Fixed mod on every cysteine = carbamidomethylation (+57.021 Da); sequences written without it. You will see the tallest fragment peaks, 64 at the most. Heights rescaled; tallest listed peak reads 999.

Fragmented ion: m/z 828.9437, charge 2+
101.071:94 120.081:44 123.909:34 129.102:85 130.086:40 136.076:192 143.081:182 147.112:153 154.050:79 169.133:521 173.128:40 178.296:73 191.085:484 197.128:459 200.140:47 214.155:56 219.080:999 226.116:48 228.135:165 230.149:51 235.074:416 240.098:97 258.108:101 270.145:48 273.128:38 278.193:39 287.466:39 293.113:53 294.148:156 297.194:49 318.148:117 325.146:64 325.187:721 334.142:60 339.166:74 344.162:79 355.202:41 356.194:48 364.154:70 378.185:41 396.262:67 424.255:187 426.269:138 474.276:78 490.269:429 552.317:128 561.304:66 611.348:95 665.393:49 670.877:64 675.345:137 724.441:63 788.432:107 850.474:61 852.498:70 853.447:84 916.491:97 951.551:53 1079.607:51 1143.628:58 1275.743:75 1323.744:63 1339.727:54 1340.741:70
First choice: SMVPVQVQINAPVM(+15.99)K
Assignment confidence: 99%
Modified residues: oxidation on M14
Molecular formula: C72H125N19O21S2
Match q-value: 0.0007
Neutral mass: 1655.873 Da
Residues whose order the peaks leave open: S1-M2, P4-V5, Q6-V7, P12-V13
Identified fragments: 101.071 [imm Q], 129.102 [y1-18], 130.086 [y1-17], 147.112 [y1], 191.085 [a2], 219.080 [b2], 230.149 [y2-64], 294.148 [y2], 318.148 [b3], 325.187 [int. PVQ], 344.162 [int. PVM(+15.99)], 356.194 [int. QVQ], 424.255 [int. VPVQ], 426.269 [y4-64], 490.269 [y4], 552.317 [int. PVQVQ], 561.304 [y5], 611.348 [y6-64], 665.393 [int. PVQVQI], 675.345 [y6], 788.432 [y7], 852.498 [y8-64], 916.491 [y8], 1143.628 [y10], 1275.743 [y12-64], 1339.727 [y12], 1340.741 [y12+i]

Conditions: Organism of origin: Xenopus laevis. Sample details: material: egg extract replicating chromatin; fraction: band 09. The peptides result from digestion with trypsin. The instrument used was Orbitrap Fusion Lumos.